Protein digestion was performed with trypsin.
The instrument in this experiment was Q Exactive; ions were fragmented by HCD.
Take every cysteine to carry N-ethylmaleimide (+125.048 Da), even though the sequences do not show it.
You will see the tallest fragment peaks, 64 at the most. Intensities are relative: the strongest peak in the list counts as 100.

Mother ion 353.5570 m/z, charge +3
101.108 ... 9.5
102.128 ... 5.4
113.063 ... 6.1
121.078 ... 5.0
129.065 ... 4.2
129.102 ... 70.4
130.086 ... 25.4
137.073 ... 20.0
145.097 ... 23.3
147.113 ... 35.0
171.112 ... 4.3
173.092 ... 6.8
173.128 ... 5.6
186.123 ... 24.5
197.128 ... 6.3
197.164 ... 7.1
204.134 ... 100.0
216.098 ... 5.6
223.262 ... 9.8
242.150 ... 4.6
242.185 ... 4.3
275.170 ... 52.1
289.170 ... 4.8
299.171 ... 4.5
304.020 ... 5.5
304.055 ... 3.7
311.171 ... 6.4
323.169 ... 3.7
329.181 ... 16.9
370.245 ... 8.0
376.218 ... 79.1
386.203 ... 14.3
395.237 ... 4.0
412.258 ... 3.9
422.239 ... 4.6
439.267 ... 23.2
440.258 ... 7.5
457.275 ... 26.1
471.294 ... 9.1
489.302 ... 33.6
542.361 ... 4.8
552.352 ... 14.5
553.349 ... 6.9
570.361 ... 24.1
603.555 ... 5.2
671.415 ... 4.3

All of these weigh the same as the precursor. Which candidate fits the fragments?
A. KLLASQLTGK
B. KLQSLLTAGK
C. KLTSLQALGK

The answer is B, KLQSLLTAGK. The b and y ions that match come to 3 for A, 9 for B and 4 for C.

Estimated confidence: near certain, 99%
Explained peaks:
  101.11 a(1)
  129.07 int AG
  129.10 y(1)-H2O
  130.09 y(1)-NH3
  145.10 int TA-CO
  147.11 y(1)
  173.09 int TA
  186.12 y(2)-H2O
  204.13 y(2)
  216.10 int QS
  242.15 int LQ
  242.19 b(2)
  275.17 y(3)
  311.17 int LQS-H2O
  329.18 int LQS
  370.25 b(3)
  376.22 y(4)
  439.27 b(4)-H2O
  457.28 b(4)
  471.29 y(5)-H2O
  489.30 y(5)
  542.36 a(5)
  552.35 b(5)-H2O
  570.36 b(5)
  671.42 y(7)-H2O